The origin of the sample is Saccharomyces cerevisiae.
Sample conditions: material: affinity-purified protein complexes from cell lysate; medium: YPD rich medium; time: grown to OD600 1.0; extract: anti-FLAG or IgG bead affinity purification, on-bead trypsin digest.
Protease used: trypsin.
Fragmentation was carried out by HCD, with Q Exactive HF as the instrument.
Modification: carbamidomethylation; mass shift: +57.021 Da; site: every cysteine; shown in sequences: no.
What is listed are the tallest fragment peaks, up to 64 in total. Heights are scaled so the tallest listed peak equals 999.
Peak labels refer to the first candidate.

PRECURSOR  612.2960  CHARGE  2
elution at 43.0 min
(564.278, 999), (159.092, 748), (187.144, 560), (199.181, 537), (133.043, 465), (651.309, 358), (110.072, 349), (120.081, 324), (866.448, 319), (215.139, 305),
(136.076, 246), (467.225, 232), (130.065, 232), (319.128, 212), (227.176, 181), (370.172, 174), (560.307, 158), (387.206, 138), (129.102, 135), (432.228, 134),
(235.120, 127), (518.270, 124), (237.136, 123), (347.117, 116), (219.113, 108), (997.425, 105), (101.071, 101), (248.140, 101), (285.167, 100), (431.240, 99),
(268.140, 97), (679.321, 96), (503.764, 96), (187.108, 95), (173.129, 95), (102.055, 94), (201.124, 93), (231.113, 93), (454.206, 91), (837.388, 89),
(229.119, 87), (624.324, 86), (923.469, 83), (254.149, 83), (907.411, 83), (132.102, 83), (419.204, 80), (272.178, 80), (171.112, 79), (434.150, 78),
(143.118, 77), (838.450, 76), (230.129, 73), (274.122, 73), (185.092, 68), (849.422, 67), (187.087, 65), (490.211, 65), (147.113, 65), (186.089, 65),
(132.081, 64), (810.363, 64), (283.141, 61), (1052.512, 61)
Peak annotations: 370.172 y_3 +HVD | 467.225 y_4 +P | 564.278 y_5 +P | 651.309 y_6 +S | 837.388 y_7 +W | 997.425 y_8 +C | 227.176 b_2 +LL | 387.206 b_3 +C | 490.211 y_8-H2O 2+ | 199.181 a_2 | 419.204 internal-SPPH | 431.240 internal-PPHV | 434.150 internal-CWS | 110.072 H immonium | 133.043 C(cam) immonium | 159.092 W immonium
Best match: LLCWSPPHVD
P(correct): 99%
Other candidates: none
Molecular formula: C56H82N14O15S
Theoretical neutral mass: 1222.5805 Da
Error: -2.5 ppm
Intensity explained: 44%
Bond coverage: 6 of 9
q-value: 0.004
Source protein: V-type proton ATPase subunit H (VMA13, P41807)
Measured neutral mass: 1222.577 Da
Cleavage: one end was not made by the enzyme
Order not shown by the fragments: H8-D10